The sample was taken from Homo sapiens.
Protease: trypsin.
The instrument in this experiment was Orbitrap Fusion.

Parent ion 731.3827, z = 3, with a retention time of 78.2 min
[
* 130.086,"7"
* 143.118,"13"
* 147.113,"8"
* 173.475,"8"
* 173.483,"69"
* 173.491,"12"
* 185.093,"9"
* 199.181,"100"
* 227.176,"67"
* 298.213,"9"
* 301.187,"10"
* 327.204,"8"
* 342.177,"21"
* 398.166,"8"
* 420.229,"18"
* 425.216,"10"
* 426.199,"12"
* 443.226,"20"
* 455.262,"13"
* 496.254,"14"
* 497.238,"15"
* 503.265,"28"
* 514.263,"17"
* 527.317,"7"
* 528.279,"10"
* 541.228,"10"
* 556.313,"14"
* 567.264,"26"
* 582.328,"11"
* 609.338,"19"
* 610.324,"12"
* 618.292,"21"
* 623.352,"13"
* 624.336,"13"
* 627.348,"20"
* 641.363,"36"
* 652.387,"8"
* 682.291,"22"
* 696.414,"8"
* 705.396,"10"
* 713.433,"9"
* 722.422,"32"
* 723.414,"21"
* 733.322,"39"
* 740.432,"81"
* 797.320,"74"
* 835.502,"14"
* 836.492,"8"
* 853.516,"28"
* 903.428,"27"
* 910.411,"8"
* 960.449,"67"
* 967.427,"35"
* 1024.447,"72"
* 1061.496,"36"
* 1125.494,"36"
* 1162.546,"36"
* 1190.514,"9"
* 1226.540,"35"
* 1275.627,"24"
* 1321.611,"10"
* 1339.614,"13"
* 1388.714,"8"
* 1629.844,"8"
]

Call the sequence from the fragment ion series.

Precursor record: m/z 731.3827 | charge 3+ | neutral mass 2191.126 Da.

In the y series, reading runs from the C-terminus and begins at water plus a proton (19.018):
y1 147.113: +128.095 = K
y3 420.229: +273.116 = perhaps C(+57.02) + L/I, or S + W (order unknown)
y4 567.264: +147.035 = M(+15.99)
y5 682.291: +115.027 = D
y6 797.320: +115.029 = D
y7 910.411: +113.091 = L/I
y8 967.427: +57.016 = G
y9 1024.447: +57.020 = G
y10 1125.494: +101.047 = T
y11 1226.540: +101.046 = T
y12 1339.614: +113.074 = L/I
How far from the last y ion to MH+? 852.52 = a stretch of undetermined residues

b series (read from the N-terminus; start 1.007, a proton):
b2 227.176: +226.169 = a gap consistent with L/I + L/I
b3 298.213: +71.037 = A
b(n) 527.317: +229.104 = perhaps Q + T (order unknown)
b(n) 641.363: +114.046 = N
b(n) 740.432: +99.069 = V
b(n) 853.516: +113.084 = L/I

What the steps support is {226.169}A{229.104}NVLLTTGGLDDM[Oxidation]{273.116}K; they leave the rest open. Leu and Ile weigh the same, so both are written L.

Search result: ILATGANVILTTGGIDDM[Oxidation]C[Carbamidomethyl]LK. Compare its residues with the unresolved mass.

Gap 226.169 -> IL (226.168)
Gap 229.104 -> TGA (229.106)
Gap 273.116 -> C[Carbamidomethyl]L (273.115)
Peptide mass: 2191.123 Da (calculated).

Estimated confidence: near certain
Fragment ions: 147.113: y1 +K, 420.229: y3 +C[Carbamidomethyl]L, 567.264: y4 +M[Oxidation], 682.291: y5 +D, 797.320: y6 +D, 910.411: y7 +I, 967.427: y8 +G, 1024.447: y9 +G, 1125.494: y10 +T, 1226.540: y11 +T, 1339.614: y12 +L, 227.176: b2 +IL, 298.213: b3 +A, 527.317: b6 +TGA, 641.363: b7 +N, 740.432: b8 +V, 853.516: b9 +I, 130.086: y1-NH3, 503.265: y4-CH4SO, 618.292: y5-CH4SO, 733.322: y6-CH4SO, 903.428: y8-CH4SO, 960.449: y9-CH4SO, 1061.496: y10-CH4SO, 1162.546: y11-CH4SO, 1275.627: y12-CH4SO, 1321.611: y12-H2O, 1388.714: y13-CH4SO, 623.352: b7-H2O, 624.336: b7-NH3, 722.422: b8-H2O, 835.502: b9-H2O, 836.492: b9-NH3, 199.181: a2, 327.204: int. NVI, 342.177: int. GANV